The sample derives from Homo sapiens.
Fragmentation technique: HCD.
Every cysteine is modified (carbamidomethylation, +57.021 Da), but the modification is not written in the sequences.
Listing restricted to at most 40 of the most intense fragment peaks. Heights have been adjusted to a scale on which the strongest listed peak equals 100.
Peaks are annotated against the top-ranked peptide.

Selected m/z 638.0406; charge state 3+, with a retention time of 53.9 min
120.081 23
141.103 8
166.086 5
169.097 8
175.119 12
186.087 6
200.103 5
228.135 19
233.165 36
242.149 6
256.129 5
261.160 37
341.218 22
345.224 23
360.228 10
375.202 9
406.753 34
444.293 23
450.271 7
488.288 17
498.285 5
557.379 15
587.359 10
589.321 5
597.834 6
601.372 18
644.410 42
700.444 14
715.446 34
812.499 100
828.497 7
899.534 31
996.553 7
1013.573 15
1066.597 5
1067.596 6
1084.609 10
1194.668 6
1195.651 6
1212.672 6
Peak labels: 175.119 (y1) | 345.224 (y3) | 444.293 (y4) | 557.379 (y5) | 644.410 (y6) | 715.446 (y7) | 812.499 (y8) | 406.753 (y8(2+)) | 450.271 (y9(2+)) | 1084.609 (y11) | 1212.672 (y12) | 261.160 (b2) | 360.228 (b3) | 488.288 (b4) | 601.372 (b5) | 700.444 (b6) | 828.497 (b7) | 899.534 (b8) | 1013.573 (b9) | 498.285 (y10-H2O(2+)) | 1066.597 (y11-H2O) | 1194.668 (y12-H2O) | 1195.651 (y12-NH3) | 597.834 (y12-H2O(2+)) | 996.553 (b9-NH3) | 233.165 (a2) | 141.103 (PA-CO internal) | 169.097 (PA internal) | 186.087 (AN internal) | 200.103 (QA internal) | 228.135 (VQ internal) | 242.149 (QL internal) | 256.129 (SPA internal) | 341.218 (VQL internal) | 375.202 (FVQ internal) | 120.081 (imm. F) | 1067.596 (y11-H2O+i)
Shortlist:
1. IFVQLVQANSPASLVGLR (firm)
PTMs: none
Precursor mass error: +3.0 ppm
Intensity explained: 97%
Bond coverage: 15 of 17
Protein match: Syntenin-1 (SDCBP, O00560)
Protein positions: 136-153
Organism: Homo sapiens
Neutral mass: 1911.100 Da
Stretches of unproven order: I1-F2, G16-L17